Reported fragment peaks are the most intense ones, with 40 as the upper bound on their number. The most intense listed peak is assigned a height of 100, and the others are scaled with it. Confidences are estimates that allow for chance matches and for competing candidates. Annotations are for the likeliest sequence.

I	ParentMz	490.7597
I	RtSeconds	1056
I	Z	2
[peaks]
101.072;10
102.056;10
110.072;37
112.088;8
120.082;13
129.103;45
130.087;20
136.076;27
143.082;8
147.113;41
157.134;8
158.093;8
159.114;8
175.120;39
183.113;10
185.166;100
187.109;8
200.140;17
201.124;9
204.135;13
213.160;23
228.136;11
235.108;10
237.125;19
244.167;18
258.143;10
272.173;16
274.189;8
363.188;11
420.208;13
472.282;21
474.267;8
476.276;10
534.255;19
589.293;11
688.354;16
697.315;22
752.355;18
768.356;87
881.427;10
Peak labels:
y1	147.113
y2	204.135
y4	420.208
y5	534.255
y6	697.315
y7	768.356
b2	213.160
y1-H2O	129.103
y1-NH3	130.087
y2-NH3	187.109
a2	185.166
internal-AY	235.108
immonium E	102.056
immonium Y	136.076
Putative IDs:
1) VIAYNSEGK	99%
Molecular formula: C43H69N11O15
Intensity explained: 55%
Backbone bonds with an ion: 6 of 8
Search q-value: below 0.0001
Taxon: Homo sapiens
Precursor neutral mass: 979.505 Da

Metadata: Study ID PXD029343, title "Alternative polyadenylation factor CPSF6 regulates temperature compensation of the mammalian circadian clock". Source organism: Homo sapiens. The sample: strain: U-2 OS; material: cells. Digestion was done with trypsin. Tandem mass spectra were obtained on Q Exactive HF by means of HCD fragmentation.